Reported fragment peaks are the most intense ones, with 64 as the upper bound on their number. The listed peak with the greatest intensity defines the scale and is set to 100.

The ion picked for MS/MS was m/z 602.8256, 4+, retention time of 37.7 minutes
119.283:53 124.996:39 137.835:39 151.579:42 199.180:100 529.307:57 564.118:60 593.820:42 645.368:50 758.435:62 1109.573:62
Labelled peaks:
y5 645.368
y9++ 529.307
y10++ +E 593.820
b9 1109.573
a2 199.180
Sequence: IIYRYDVEGLEGELLENVKR (prob. 0.60); alternatively none of these (prob. 0.40)

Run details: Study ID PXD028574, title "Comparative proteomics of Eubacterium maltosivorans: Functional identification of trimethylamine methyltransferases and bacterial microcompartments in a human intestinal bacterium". In terms of species, the sample is from Eubacterium maltosivorans. Conditions of this sample: material: cells; medium: basal medium with 2.5 g/L peptone and 2.5 g/L yeast extract; time: late exponential phase. Proteolysis: trypsin. MS instrument: Orbitrap Exploris 480 | fragmentation: HCD.